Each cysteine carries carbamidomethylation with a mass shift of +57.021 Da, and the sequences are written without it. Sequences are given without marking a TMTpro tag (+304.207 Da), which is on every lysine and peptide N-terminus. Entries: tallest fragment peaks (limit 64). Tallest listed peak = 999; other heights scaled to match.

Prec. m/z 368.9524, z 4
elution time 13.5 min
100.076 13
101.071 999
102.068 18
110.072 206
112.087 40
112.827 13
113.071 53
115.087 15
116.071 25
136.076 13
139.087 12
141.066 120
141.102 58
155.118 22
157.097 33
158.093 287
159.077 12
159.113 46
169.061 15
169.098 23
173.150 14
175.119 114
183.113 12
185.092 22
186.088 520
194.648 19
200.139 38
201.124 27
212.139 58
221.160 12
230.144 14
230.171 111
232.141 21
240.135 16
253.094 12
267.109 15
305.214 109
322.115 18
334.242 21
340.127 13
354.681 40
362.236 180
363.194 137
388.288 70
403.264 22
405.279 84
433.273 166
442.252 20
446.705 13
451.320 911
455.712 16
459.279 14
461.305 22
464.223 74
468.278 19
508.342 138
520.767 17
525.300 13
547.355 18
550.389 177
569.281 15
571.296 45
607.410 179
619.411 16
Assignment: GALSDHEQRR, 0.99
Elemental formula: C54[13C]7H102N20[15N]2O20; Error: -0.8 ppm; Explained intensity: 47%; Stretches of unproven order: S4-D5, H6-E7, Q8-R9
Fragment matches:
* 101.07 = Q immonium
* 110.07 = H immonium
* 112.09 = R-NH3 immonium
* 158.09 = y1-NH3
* 175.12 = y1
* 230.14 = y3++
* 305.21 = intact tag
* 322.12 = internal SDH-H2O
* 334.24 = a1
* 340.13 = internal SDH
* 354.68 = y5-NH3++
* 362.24 = b1
* 363.19 = y5++
* 405.28 = a2
* 433.27 = b2
* 442.25 = y3-NH3
* 455.71 = y7-NH3++
* 459.28 = y3
* 464.22 = y7++
* 520.77 = y8++
* 571.30 = y4-NH3

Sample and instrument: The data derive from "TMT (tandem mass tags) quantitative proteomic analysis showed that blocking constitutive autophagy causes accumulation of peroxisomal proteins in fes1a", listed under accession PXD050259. Organism: Arabidopsis thaliana. Nine-day-old seedlings were lysed in SDT buffer, digested with trypsin by FASP, and 100 µg peptides per sample were TMT-labelled. The pooled peptides were fractionated and analysed by LC-MS/MS on a Q Exactive HF. Sample conditions: material: seedlings; medium: MS solid medium. The sample was digested using trypsin. Fragmentation: HCD; instrument: Q Exactive HF.